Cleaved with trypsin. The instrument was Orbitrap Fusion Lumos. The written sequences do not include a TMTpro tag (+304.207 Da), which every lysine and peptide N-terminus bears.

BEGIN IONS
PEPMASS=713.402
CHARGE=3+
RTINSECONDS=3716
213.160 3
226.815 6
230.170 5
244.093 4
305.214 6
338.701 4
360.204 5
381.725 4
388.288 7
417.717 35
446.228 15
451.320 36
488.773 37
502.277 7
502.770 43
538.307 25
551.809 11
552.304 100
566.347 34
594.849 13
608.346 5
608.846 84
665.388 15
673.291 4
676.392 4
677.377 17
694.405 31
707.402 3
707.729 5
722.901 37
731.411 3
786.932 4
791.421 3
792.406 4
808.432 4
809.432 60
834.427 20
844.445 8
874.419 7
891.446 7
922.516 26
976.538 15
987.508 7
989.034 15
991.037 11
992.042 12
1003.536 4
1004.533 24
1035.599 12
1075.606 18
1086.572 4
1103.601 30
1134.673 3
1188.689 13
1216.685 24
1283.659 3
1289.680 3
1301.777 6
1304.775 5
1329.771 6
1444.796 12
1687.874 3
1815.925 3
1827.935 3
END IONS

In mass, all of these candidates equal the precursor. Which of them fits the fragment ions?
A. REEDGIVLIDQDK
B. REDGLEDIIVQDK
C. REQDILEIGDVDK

A fits best.

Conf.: confident
Peak assignments: int. IV = 213.160, int. DQ = 244.093, tag ion = 305.214, y3-H2O++ = 338.701, b3++ = 360.204, b4++ = 417.717, b5++ = 446.228, y1+ = 451.320, b6++ = 502.770, b7++ = 552.304, y2+ = 566.347, b8++ = 608.846, b9++ = 665.388, y3-H2O+ = 676.392, y3-NH3+ = 677.377, y3+ = 694.405, p-H2O+++ = 707.402, p-NH3+++ = 707.729, b10++ = 722.901, b11++ = 786.932, y4-H2O+ = 791.421, y4-NH3+ = 792.406, y4+ = 809.432, b4+ = 834.427, b12++ = 844.445, b5-NH3+ = 874.419, b5+ = 891.446, y5+ = 922.516, a6+ = 976.538, b6-NH3+ = 987.508, b6+ = 1004.533, y6+ = 1035.599, a7+ = 1075.606, b7-NH3+ = 1086.572, b7+ = 1103.601, y7+ = 1134.673, a8+ = 1188.689, b8+ = 1216.685, a9+ = 1301.777, y9+ = 1304.775, b9+ = 1329.771, b10+ = 1444.796, b12+ = 1687.874